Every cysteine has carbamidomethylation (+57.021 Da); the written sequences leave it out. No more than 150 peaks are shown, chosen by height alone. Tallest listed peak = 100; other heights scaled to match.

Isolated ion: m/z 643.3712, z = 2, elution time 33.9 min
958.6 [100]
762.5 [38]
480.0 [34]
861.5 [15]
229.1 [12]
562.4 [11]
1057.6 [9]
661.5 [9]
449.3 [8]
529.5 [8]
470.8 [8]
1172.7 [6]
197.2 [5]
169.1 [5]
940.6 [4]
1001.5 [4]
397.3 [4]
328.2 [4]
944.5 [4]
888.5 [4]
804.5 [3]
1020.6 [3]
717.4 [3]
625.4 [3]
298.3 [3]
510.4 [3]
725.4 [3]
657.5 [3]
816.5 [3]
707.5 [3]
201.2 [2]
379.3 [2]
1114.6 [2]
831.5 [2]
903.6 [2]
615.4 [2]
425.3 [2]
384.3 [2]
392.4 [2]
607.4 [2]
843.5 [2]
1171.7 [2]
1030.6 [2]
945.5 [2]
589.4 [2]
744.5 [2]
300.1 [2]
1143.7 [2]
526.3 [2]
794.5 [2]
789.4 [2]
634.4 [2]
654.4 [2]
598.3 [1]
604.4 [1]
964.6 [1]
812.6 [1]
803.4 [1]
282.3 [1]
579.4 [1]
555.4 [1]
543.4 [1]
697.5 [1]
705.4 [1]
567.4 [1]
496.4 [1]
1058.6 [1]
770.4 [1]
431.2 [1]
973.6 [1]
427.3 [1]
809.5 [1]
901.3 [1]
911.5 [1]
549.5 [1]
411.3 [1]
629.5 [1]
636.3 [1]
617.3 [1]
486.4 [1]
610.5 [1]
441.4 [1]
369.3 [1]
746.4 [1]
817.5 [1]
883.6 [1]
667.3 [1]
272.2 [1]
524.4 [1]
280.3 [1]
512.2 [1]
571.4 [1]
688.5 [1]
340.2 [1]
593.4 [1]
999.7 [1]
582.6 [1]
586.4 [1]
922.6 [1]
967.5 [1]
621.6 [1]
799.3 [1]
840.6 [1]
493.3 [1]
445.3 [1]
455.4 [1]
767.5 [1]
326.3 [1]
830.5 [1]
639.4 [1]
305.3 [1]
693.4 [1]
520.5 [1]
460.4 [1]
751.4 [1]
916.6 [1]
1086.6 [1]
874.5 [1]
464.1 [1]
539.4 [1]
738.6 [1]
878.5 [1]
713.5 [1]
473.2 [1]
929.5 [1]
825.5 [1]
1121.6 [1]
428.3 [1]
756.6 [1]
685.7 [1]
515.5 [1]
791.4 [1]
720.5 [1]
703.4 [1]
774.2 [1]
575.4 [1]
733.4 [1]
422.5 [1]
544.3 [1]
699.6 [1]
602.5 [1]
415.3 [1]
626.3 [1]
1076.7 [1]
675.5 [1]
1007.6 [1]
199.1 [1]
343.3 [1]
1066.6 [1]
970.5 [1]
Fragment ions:
  201.2 a2
  229.1 b2
  328.2 b3
  397.3 a4
  449.3 y5
  470.8 y10-H2O++
  480.0 y10++
  529.5 y11++
  562.4 y6
  625.4 b6
  626.3 b6 M+1
  661.5 y7
  707.5 b7-NH3
  762.5 y8
  861.5 y9
  940.6 y10-H2O
  958.6 y10
  1057.6 y11
  1058.6 y11 M+1
  1172.7 y12
Proposed sequence: LDVPVTVLGASSK (very high)
Modified residues: none | Error: -0.8 ppm | Cleavages seen: 8 of 12 | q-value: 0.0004 | Residues the ladder does not order: G9-K13

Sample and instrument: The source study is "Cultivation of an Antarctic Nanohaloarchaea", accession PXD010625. Experimental condition: run type: fraction series; organism: Candidatus Nanohaloarchaeum antarcticus with Halorubrum lacusprofundi (enrichment co-culture); material: cells (whole cell protein extract); extract: SDS-PAGE gel slice, in-gel trypsin digest; fraction: gel slice below 52 kDa. For digestion, trypsin was used. The mass spectrometer used for acquisition was Orbitrap Fusion Lumos. Low-resolution MS/MS; allow 0.5 m/z on fragment masses.